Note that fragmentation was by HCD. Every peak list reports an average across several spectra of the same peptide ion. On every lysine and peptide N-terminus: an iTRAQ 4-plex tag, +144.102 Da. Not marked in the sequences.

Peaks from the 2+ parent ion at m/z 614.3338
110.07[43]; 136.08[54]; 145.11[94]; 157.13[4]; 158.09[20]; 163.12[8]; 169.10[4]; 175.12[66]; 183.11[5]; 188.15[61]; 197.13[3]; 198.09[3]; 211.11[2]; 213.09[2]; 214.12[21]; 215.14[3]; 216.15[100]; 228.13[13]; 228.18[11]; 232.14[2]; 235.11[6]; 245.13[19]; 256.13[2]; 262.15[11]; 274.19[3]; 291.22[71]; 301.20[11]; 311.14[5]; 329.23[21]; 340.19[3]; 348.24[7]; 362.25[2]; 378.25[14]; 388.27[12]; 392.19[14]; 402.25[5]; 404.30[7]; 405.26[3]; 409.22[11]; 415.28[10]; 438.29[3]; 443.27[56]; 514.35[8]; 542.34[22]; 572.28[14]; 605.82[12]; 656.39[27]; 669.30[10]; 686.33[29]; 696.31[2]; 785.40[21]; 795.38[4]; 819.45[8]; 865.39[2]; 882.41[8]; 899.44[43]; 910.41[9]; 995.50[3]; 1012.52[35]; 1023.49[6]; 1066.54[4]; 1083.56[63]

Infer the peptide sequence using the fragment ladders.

The precursor's neutral mass is 1226.653 Da, given m/z 614.3338 and charge 2+.

y series from the C-terminal end, starting value H2O + H+ (19.018):
y1 175.12: +156.10 = R
y2 262.15: +87.03 = S
y3 409.22: +147.07 = F
y4 572.28: +163.06 = Y
y5 686.33: +114.05 = N
y6 785.40: +99.07 = V
y7 899.44: +114.04 = N
y8 1012.52: +113.08 = L/I
Interval from the last y ion to the full peptide (MH+): 215.14 = A with the terminal +144.10

Here is the b series, read from the N-terminus and starting from a proton (1.007):
b1 216.15: +215.14 = A with the terminal +144.10
b2 329.23: +113.08 = L/I
b3 443.27: +114.04 = N
b4 542.34: +99.07 = V
b5 656.39: +114.05 = N
b6 819.45: +163.06 = Y
Delta mass, final b ion to full peptide (MH+ minus water): 390.20 = an open gap

Calculated mass 1226.653 Da; matched peptide AINVNYFSR. The mass differences alone cannot distinguish L from I.

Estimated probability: 99%
Marked peaks: 175.12 y1+, 262.15 y2+, 409.22 y3+, 572.28 y4+, 686.33 y5+, 785.40 y6+, 899.44 y7+, 1012.52 y8+, 216.15 b1+, 329.23 b2+, 443.27 b3+, 542.34 b4+, 656.39 b5+, 819.45 b6+, 158.09 y1-NH3+, 245.13 y2-NH3+, 392.19 y3-NH3+, 669.30 y5-NH3+, 882.41 y7-NH3+, 995.50 y8-NH3+, 188.15 a1+, 415.28 a3+, 514.35 a4+, 605.82 p-NH3++, 214.12 internal NV, 228.13 internal IN, 235.11 internal FS, 311.14 internal YF, 136.08 immonium Y, 145.11 tag ion